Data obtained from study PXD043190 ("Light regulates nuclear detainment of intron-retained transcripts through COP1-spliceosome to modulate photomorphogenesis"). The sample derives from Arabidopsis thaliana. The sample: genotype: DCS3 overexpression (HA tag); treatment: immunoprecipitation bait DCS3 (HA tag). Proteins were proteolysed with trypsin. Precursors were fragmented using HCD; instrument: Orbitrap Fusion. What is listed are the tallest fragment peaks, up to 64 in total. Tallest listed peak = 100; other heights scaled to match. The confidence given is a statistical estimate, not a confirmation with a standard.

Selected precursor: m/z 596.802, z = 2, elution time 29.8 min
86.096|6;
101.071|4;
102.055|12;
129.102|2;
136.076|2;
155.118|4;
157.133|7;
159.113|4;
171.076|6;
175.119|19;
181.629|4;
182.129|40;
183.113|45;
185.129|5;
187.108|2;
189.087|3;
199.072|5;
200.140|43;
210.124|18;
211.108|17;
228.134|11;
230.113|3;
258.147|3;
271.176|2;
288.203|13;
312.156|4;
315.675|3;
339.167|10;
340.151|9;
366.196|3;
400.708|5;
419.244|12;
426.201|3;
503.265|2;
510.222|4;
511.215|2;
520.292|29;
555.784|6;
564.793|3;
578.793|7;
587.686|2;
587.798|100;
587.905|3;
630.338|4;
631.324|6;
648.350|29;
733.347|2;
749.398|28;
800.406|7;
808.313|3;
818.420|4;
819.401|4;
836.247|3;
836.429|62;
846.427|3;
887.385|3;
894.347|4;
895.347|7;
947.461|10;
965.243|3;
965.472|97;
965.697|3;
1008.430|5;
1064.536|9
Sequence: QVESTQTMIR, 99%
Formula: C48H85N15O18S; Share of listed intensity explained: 75%; Cleavages seen: 9 of 9; Neutral mass: 1191.589 Da; Order not shown by the fragments: none
Marked peaks:
86.096|6 (L/I immonium);
101.071|4 (a_1);
102.055|12 (E immonium);
129.102|2 (unknown);
136.076|2 (unknown);
155.118|4 (unknown);
157.133|7 (unknown);
159.113|4 (unknown);
171.076|6 (int ST-H2O);
175.119|19 (y_1);
181.629|4 (unknown);
182.129|40 (unknown);
183.113|45 (unknown);
185.129|5 (unknown);
187.108|2 (unknown);
189.087|3 (int ST);
199.072|5 (unknown);
200.140|43 (a_2);
210.124|18 (b_2-H2O);
211.108|17 (b_2-NH3);
228.134|11 (b_2);
230.113|3 (int TQ);
258.147|3 (unknown);
271.176|2 (y_2-NH3);
288.203|13 (y_2);
312.156|4 (unknown);
315.675|3 (y_5-H2O++);
339.167|10 (b_3-H2O);
340.151|9 (b_3-NH3);
366.196|3 (y_6-H2O++);
400.708|5 (unknown);
419.244|12 (y_3);
426.201|3 (b_4-H2O);
503.265|2 (y_4-NH3);
510.222|4 (unknown);
511.215|2 (unknown);
520.292|29 (y_4);
555.784|6 (unknown);
564.793|3 (unknown);
578.793|7 (unknown);
587.686|2 (unknown);
587.798|100 (p-H2O++);
587.905|3 (unknown);
630.338|4 (y_5-H2O);
631.324|6 (y_5-NH3);
648.350|29 (y_5);
733.347|2 (unknown);
749.398|28 (y_6);
800.406|7 (unknown);
808.313|3 (unknown);
818.420|4 (y_7-H2O);
819.401|4 (y_7-NH3);
836.247|3 (unknown);
836.429|62 (y_7);
846.427|3 (unknown);
887.385|3 (b_8-H2O);
894.347|4 (unknown);
895.347|7 (unknown);
947.461|10 (y_8-H2O);
965.243|3 (unknown);
965.472|97 (y_8);
965.697|3 (unknown);
1008.430|5 (unknown);
1064.536|9 (y_9)